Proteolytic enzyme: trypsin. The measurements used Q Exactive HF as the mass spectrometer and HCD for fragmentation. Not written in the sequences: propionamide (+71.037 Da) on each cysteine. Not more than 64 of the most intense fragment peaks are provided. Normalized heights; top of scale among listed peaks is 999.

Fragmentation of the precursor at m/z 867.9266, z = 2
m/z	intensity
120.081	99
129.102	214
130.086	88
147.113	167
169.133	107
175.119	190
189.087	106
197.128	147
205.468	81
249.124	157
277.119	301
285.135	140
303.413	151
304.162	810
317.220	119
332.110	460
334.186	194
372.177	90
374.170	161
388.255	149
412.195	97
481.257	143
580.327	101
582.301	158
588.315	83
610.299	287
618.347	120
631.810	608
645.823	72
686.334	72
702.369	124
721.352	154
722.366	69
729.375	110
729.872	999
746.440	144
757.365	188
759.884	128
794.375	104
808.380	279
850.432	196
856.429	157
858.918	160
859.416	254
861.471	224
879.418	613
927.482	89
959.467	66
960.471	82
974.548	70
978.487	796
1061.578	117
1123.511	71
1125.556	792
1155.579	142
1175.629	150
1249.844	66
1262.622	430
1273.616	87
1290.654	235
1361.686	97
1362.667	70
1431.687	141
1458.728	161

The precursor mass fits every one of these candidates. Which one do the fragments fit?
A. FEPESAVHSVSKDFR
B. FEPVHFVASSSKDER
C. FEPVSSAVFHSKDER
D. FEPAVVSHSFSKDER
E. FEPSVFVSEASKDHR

B, peptide FEPVHFVASSSKDER. Tally of matched b and y ions: 6 for A, 19 for B, 10 for C, 10 for D and 6 for E.

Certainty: 0.99
Peaks accounted for:
* 120.081 = imm F
* 169.133 = internal PV-CO
* 175.119 = y1
* 197.128 = internal PV
* 249.124 = a2
* 277.119 = b2
* 285.135 = internal HF
* 304.162 = y2
* 334.186 = internal PVH
* 374.170 = b3
* 481.257 = internal PVHF
* 580.327 = internal PVHFV
* 582.301 = a5
* 610.299 = b5
* 631.810 = y11^2+
* 721.352 = y6
* 729.375 = a6
* 729.872 = y13^2+
* 757.365 = b6
* 808.380 = y7
* 856.429 = b7
* 858.918 = prec-H2O^2+
* 859.416 = prec-NH3^2+
* 879.418 = y8
* 927.482 = b8
* 960.471 = y9-H2O
* 978.487 = y9
* 1125.556 = y10
* 1262.622 = y11
* 1361.686 = y12
* 1431.687 = b13
* 1458.728 = y13